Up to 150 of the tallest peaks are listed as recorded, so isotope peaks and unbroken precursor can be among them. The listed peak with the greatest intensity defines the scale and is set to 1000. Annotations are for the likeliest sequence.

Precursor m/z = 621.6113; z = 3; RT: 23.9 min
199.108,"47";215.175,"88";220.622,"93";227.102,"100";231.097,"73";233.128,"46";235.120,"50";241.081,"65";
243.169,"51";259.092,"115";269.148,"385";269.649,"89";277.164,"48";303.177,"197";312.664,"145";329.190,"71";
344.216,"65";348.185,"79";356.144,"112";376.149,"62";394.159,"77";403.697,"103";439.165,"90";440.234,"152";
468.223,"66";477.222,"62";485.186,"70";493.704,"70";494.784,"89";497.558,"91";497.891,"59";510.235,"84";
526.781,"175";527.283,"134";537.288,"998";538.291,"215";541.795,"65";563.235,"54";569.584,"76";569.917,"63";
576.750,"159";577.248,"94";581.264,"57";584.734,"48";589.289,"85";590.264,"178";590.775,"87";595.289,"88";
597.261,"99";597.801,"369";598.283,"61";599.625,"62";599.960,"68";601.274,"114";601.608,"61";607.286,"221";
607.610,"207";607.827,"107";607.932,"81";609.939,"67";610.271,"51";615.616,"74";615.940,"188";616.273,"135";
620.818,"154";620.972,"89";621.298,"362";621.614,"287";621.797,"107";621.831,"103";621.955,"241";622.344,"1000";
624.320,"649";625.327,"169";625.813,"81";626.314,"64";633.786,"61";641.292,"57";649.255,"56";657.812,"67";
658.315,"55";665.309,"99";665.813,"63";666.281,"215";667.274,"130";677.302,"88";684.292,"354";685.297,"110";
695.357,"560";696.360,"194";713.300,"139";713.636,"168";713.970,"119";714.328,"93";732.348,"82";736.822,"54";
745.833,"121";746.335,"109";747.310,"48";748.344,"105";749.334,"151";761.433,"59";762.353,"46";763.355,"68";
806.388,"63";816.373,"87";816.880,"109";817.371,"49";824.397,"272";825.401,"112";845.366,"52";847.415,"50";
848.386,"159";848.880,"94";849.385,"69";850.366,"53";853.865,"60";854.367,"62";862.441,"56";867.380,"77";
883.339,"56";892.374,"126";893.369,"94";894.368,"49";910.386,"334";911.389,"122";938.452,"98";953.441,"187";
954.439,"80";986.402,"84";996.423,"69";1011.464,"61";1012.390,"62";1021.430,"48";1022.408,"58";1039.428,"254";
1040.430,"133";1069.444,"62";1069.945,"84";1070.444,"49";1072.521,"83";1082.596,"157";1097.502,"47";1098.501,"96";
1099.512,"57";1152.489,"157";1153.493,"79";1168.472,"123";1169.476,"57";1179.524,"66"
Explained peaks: y2 +QR 303.18; y3 +H 440.23; y3(2+) 220.62; y4 +P 537.29; y4(2+) 269.15; y5 +S 624.32; y5(2+) 312.66; y6 +A 695.36; y6(2+) 348.19; y7 +E 824.40; y8 +E 953.44; y8(2+) 477.22; y10 +PE 1179.52; y11(2+) +S 633.79; y12(2+) +S 677.30; y13(2+) +H 745.83; y13(3+) 497.56; y15(2+) +SE 853.87; y15(3+) 569.58; b4 510.24; b5 +S 597.26; b6 +S 684.29; b8 +PE 910.39; b9 +E 1039.43; b10 +E 1168.47; b10(2+) 584.73; y7-H2O 806.39; y7-H2O(2+) 403.70; y8-H2O(2+) 468.22; y10-H2O(2+) 581.26; y13-H2O(2+) 736.82; b6-H2O 666.28; b8-H2O 892.37; b9-H2O 1021.43; prec-NH3(3+) 615.94; prec(3+) 621.61; internal PE-CO 199.11; internal PE 227.10; internal EE-CO 231.10; internal PH 235.12; internal EE-H2O 241.08; internal EE 259.09; internal PEE 356.14; internal PEEE 485.19; y4(2+) M+1 269.65; y13(3+) M+1 497.89; y4 M+1 538.29; y15(3+) M+1 569.92; prec-NH3(3+) M+1 616.27; y5 M+1 625.33; b6 M+1 685.30; y6 M+1 696.36; y13(2+) M+1 746.34; y7 M+1 825.40; y15(2+) M+1 854.37; b8-H2O M+1 893.37; b8-H2O M+2 894.37; b8 M+1 911.39; y8 M+1 954.44; b9 M+1 1040.43; b10 M+1 1169.48
Potential peptides: {"(+43.01)-LSEHSSPEEEASPHQR": 0.99}
Modifications: carbamylation on the N-terminus
Elemental formula: C75H115N25O31
Mass error: -3.8 ppm
Bond coverage: 12 of 15
Protein match: Protein phosphatase 1 regulatory subunit 1B (PPP1R1B, Q9UD71)
Species: Homo sapiens
Measured neutral mass: 1861.812 Da
Order not fixed by the main ion series: S2-E3, P7-E8, Q15-R16

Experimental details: The analysed material came from Homo sapiens. The sample: strain: BT-474; material: cultured breast cancer cells; extract: full proteome, hydrophilic strong anion exchange fractionation; fraction: 16. The digest was prepared with trypsin. The fragments were produced by HCD.